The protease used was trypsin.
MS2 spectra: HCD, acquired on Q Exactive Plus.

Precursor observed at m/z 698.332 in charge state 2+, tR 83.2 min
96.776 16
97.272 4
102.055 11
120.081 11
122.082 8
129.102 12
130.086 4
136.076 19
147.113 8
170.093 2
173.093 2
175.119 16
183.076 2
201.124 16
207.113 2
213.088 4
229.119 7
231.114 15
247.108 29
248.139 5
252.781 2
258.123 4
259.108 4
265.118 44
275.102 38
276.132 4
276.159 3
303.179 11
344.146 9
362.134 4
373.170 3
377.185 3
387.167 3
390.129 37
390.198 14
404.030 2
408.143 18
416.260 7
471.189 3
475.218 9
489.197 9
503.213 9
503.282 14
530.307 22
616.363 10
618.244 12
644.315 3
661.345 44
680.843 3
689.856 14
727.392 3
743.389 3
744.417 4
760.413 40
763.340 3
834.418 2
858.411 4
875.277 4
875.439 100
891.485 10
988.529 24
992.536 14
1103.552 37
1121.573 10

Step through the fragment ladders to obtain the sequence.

The precursor ion at m/z 698.332 carries charge 2+, so its neutral mass is 1394.649 Da.

y-ion series, C-terminus onward, starting at 19.018 (water plus a proton):
y1 175.119: +156.101 = R
y2 303.179: +128.060 = Q
y3 416.260: +113.081 = L/I
y4 530.307: +114.047 = N
y5 661.345: +131.038 = M
y6 760.413: +99.068 = V
y7 875.439: +115.026 = D
y8 988.529: +113.090 = L/I
y9 1103.552: +115.023 = D
What remains between the final y ion and the whole peptide (MH+)? 292.10 = a gap that fits E + Y (order open)

Result: <292.10>DLDVMNLQR, incomplete where a mass is shown. Read L as L or I.

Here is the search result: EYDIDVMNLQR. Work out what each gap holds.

292.10 Da is EY, whose residues add up to 292.106.
Total: 1394.650 Da calculated, 1394.649 Da from the precursor.

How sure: 99%
Labelled peaks: 175.119: y1, 303.179: y2, 416.260: y3, 530.307: y4, 661.345: y5, 760.413: y6, 875.439: y7, 988.529: y8, 1103.552: y9, 408.143: b3, 644.315: y5-NH3, 743.389: y6-NH3, 858.411: y7-NH3, 275.102: b2-H2O, 390.129: b3-H2O, 503.213: b4-H2O, 618.244: b5-H2O, 102.055: a1, 265.118: a2, 201.124: DI-CO internal, 229.119: DI internal, 344.146: DID internal, 136.076: imm. Y
Likely co-fragmented peptide: QFETFQILNEK/2 at m/z 698.86, with 147.113: y1, 390.198: y3, 503.282: y4, 616.363: y5, 992.536: y8